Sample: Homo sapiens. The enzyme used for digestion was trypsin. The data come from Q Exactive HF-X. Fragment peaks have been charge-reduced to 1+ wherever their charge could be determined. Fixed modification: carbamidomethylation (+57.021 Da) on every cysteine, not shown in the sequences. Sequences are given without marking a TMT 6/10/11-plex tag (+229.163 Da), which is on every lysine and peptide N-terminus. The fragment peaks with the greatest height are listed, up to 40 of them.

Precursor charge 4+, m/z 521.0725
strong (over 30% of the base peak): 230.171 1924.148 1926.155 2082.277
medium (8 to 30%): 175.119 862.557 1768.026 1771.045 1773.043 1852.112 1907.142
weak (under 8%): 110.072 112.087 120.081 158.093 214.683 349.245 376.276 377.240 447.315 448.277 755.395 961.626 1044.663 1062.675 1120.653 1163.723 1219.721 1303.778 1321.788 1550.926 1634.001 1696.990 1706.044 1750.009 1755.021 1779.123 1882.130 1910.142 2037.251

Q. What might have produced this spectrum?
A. {"FAGKVTTASVKER": "99%"}

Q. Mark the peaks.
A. {"230.171": "intact tag", "175.119": "y1", "862.557": "b4", "377.240": "b1", "961.626": "b5", "120.081": "immonium F", "1163.723": "b7", "1062.675": "b6", "1634.001": "y11", "1120.653": "y8", "1219.721": "y9", "1321.788": "b9", "448.277": "b2", "1044.663": "b6-H2O", "158.093": "y1-NH3", "349.245": "a1", "112.087": "immonium R-NH3", "1303.778": "b9-H2O"}

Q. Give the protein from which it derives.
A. Stalled ribosome sensor GCN1 (GCN1, Q92616), residues 14 to 26.